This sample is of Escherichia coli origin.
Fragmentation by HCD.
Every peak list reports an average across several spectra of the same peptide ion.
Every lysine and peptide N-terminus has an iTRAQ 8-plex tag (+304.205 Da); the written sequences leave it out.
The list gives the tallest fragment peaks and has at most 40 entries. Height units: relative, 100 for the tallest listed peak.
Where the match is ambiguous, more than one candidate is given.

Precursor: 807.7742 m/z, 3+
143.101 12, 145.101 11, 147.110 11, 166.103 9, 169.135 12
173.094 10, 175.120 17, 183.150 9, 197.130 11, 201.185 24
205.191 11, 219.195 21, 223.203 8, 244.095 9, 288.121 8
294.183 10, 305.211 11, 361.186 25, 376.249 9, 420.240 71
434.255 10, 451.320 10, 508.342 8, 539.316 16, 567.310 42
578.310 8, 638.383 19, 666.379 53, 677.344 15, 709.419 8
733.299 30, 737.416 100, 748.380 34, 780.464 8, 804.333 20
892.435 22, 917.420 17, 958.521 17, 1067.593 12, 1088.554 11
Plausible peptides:
- ASN(deam)QGEPVILDINADAGK, 90%
Mods: deamidation on N3
Backbone bonds with an ion: 6 of 17
Protein match: Septum site-determining protein MinD (minD, P0AEZ3)
Taxon: Escherichia coli
Order not shown by the fragments: S2-N3, Q4-E6, P7-V8, I9-A16
Fragment annotation: b6 at 892.435, b8 at 1088.554, whole tag at 305.211, y1 at 451.320, b1 at 376.249, y2 at 508.342, b3 at 578.310